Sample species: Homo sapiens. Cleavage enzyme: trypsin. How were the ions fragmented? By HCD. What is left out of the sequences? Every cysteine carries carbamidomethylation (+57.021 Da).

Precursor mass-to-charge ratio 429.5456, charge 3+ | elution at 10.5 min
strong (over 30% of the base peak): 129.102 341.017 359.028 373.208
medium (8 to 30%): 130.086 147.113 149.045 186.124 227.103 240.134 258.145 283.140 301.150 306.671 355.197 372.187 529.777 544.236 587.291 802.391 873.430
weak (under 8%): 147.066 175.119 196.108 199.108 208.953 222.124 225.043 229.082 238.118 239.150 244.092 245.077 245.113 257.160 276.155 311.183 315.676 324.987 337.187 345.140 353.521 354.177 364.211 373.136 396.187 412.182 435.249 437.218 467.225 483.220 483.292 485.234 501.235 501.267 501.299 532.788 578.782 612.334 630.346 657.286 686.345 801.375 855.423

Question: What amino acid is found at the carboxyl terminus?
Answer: Lysine, written K.

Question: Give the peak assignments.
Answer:
ion	m/z
y1-H2O	129.102
y1-NH3	130.086
y1	147.113
b2	229.082
AGD internal	244.092
GKA internal	257.160
y2-H2O	258.145
y2	276.155
DGK internal	301.150
y5-H2O²⁺	306.671
y5²⁺	315.676
y10³⁺	353.521
y3-H2O	355.197
DGKA internal	372.187
AGDE internal	373.136
y3	373.208
b4-H2O	396.187
y8²⁺	437.218
b5-H2O	467.225
y4-H2O	483.292
b5	485.234
y9²⁺	501.267
y4	501.299
y10²⁺	529.777
y11-NH3²⁺	578.782
y11²⁺	587.291
y5-H2O	612.334
y5	630.346
b7	657.286
y7	802.391
y8-H2O	855.423
y8	873.430

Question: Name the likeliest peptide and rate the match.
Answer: [+42.0106]-ADGKAGDEKPEK, probability 99%